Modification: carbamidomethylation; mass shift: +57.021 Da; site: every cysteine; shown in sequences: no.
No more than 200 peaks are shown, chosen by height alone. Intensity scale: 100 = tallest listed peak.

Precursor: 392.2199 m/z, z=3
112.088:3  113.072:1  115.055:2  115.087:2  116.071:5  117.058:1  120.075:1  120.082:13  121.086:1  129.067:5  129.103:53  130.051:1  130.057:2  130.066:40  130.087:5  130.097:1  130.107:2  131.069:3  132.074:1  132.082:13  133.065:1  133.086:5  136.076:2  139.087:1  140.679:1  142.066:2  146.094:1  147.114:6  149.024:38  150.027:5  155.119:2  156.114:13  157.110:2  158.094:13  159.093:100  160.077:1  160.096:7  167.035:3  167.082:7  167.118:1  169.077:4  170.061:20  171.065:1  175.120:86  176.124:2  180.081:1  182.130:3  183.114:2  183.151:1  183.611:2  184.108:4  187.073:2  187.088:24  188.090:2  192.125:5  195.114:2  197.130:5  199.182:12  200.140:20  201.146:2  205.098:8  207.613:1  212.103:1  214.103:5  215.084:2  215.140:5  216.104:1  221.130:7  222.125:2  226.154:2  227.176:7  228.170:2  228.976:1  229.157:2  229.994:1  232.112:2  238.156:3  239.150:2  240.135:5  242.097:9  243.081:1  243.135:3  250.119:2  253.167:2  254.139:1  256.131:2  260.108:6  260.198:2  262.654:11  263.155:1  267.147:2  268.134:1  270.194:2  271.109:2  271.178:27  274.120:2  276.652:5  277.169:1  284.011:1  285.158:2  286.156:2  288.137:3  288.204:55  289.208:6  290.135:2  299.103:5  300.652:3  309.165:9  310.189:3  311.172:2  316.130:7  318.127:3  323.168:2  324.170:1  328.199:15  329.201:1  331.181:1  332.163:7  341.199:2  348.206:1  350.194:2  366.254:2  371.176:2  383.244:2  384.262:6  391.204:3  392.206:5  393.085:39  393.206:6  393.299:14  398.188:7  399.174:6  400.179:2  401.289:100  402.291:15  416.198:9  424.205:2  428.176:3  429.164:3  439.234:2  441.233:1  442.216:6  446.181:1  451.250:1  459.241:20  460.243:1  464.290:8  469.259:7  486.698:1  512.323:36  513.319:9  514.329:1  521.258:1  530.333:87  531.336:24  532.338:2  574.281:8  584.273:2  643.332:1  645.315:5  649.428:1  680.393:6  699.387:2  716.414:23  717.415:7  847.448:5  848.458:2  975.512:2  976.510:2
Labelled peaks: 175.120 y1, 288.204 y2, 401.289 y3, 530.333 y4, 716.414 y5, 847.448 y6, 975.512 y7, 200.140 b2, 328.199 b3, 459.241 b4, 645.315 b5, 323.168 b5(2+), 157.110 y1-H2O, 158.094 y1-NH3, 270.194 y2-H2O, 271.178 y2-NH3, 384.262 y3-NH3, 512.323 y4-H2O, 699.387 y5-NH3, 350.194 y5-NH3(2+), 182.130 b2-H2O, 183.114 b2-NH3, 310.189 b3-H2O, 311.172 b3-NH3, 441.233 b4-H2O, 442.216 b4-NH3, 199.182 internal IL-CO, 215.140 internal EI-CO, 227.176 internal IL, 232.112 internal QM-CO, 243.135 internal EI, 260.108 internal QM, 288.137 internal WE-CO, 290.135 internal MW-CO, 316.130 internal WE, 318.127 internal MW, 574.281 internal KQMW, 112.088 imm. R-NH3, 159.093 imm. W, 160.096 imm. W M+1, 176.124 y1 M+1, 201.146 b2 M+1, 289.208 y2 M+1, 329.201 b3 M+1, 402.291 y3 M+1, 460.243 b4 M+1, 531.336 y4 M+1, 532.338 y4 M+2, 717.415 y5 M+1, 848.458 y6 M+1, 976.510 y7 M+1
Ranking:
* AKQMWEILR (prob. 0.98)
Modified residues: none
Molecular formula: C53H87N15O13S
Monoisotopic mass: 1173.6328 Da
Precursor mass error: +4.3 ppm
Bonds covered: 7 of 8
Taxon: Homo sapiens
Residues whose order the peaks leave open: A1-K2

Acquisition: The specimen is from Homo sapiens. The peptides come from proteins digested with trypsin. MS/MS fragmentation: HCD.